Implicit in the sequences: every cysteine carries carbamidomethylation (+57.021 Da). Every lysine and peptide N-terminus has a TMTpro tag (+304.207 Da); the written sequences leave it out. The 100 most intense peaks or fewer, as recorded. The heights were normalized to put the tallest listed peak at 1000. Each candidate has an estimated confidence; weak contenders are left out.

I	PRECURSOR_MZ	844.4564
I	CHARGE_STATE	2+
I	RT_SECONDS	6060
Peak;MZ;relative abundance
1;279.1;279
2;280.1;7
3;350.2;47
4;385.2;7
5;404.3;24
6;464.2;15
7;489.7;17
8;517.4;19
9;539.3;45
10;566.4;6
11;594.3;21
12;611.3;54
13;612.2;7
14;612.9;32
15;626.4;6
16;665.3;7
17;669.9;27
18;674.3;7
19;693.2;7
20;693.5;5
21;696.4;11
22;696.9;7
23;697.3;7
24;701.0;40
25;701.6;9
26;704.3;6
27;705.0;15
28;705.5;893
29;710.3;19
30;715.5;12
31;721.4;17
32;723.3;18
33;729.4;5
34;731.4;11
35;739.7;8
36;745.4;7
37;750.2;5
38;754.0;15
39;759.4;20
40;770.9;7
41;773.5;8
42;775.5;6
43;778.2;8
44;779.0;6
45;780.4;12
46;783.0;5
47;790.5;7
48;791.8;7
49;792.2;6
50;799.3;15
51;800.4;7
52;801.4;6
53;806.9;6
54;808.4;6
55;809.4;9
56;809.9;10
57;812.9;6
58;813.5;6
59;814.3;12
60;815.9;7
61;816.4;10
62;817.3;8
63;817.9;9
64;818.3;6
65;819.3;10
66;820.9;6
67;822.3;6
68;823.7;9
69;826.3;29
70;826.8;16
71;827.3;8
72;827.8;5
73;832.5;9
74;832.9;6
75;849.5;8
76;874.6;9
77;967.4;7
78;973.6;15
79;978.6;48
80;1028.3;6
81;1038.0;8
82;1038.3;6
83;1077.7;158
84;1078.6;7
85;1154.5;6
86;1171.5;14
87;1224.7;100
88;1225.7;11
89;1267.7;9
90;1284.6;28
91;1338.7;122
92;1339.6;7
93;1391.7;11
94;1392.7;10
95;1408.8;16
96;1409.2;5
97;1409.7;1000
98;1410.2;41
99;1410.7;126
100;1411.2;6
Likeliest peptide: VIGFQEVFNAPY
Reliability: 99%
Other candidates: none found
PTMs: only the fixed ones | Chemical formula: C75[13C]7H119N15[15N]2O21 | Error: +2.4 ppm | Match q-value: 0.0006 | Observed mass: 1686.898 Da | Residues the ladder does not order: I2-E6, P11-Y12
Ion assignments:
y2: 279.1
y3: 350.2
b1: 404.3
y5-NH3: 594.3
y5: 611.3
y5 iso1: 612.2
b6: 978.6
b7: 1077.7
b7 iso1: 1078.6
b8: 1224.7
b8 iso1: 1225.7
y11: 1284.6
b9: 1338.7
b9 iso1: 1339.6
b10: 1409.7

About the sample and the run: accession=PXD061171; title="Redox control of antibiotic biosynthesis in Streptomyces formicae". Sample origin: Streptomyces formicae. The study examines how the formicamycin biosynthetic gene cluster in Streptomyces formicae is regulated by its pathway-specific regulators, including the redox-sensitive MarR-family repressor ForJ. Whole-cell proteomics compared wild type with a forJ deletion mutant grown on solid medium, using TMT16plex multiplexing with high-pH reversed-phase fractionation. For digestion, trypsin was used. The mass spectrometer used was Orbitrap Eclipse, with CID as the fragmentation method. Low-resolution MS/MS; allow 0.5 m/z on fragment masses.